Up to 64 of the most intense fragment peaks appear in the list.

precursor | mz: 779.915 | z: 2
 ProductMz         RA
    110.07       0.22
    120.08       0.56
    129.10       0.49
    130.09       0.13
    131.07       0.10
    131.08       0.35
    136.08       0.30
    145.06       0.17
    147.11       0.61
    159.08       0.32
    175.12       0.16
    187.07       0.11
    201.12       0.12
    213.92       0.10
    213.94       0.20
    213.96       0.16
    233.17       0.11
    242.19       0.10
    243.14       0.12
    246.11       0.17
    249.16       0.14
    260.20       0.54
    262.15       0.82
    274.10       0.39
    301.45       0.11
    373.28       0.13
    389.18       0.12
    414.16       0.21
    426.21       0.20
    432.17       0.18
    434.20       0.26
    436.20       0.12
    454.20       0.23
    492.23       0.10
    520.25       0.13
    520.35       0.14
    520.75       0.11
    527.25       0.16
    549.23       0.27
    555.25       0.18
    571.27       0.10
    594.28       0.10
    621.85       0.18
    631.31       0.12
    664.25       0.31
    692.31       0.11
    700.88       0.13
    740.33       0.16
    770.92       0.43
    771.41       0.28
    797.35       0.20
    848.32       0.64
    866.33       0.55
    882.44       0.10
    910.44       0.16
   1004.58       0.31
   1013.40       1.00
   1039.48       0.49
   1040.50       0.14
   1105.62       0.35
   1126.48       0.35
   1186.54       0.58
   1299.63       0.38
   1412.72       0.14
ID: TGGTHTGQGLEFILK
ID confidence: 0.99
Could also be: n/a
Modifications: none
Explained intensity: 48%
Bonds covered: 11 of 14
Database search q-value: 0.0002
Measured neutral mass: 1557.815 Da
Ions assigned: {"110.07": "imm. H", "120.08": "imm. F", "129.10": "y1-H2O", "130.09": "y1-NH3", "131.08": "a2", "147.11": "y1", "159.08": "b2", "242.19": "y2-H2O", "243.14": "internal LE", "260.20": "y2", "373.28": "y3", "426.21": "a5", "436.20": "b5-H2O", "454.20": "b5", "520.35": "y4", "555.25": "b6", "621.85": "y11 2+", "700.88": "y13 2+", "740.33": "b8", "771.41": "prec-NH3 2+", "797.35": "b9", "882.44": "a10", "910.44": "b10", "1004.58": "y9", "1039.48": "b11", "1105.62": "y10", "1186.54": "b12", "1299.63": "b13", "1412.72": "b14"}

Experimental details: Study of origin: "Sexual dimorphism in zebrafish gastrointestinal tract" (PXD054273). Species sampled: Danio rerio. The sample: material: gastrointestinal tract. Proteolytic enzyme: trypsin. Peptides were fragmented with HCD and the spectra were recorded on Q Exactive HF.